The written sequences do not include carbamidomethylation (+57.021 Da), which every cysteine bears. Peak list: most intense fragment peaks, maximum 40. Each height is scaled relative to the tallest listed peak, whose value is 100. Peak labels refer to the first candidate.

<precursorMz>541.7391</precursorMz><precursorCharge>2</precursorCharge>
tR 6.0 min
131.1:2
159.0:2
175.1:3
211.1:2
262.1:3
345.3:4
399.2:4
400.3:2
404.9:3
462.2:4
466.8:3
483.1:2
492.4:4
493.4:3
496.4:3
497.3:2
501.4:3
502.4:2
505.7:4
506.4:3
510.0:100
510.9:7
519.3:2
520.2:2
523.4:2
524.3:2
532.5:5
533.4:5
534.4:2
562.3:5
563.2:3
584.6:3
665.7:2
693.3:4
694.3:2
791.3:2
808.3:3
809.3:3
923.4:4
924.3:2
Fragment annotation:
175.1  y1
262.1  y2
506.4  y8++
562.3  y5-NH3
211.1  b2-NH3
Top candidate: ARM[+15.9949]EEMGSR
Probability: 55%
Alternatives: ARMEEM[+15.9949]GSR, probability 35%
Same sequence; the site is what is uncertain.
Protein match: Apolipoprotein E (APOE, P02649) | Position in protein: 234-242 | Observed mass: 1081.464 Da

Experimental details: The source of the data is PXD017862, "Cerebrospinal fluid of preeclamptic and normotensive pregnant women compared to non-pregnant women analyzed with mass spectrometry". Species of origin: Homo sapiens. The sample: material: cerebrospinal fluid. Digestion was done with trypsin. Data were collected on Orbitrap Fusion Lumos. Fragment m/z values are accurate only to about 0.5.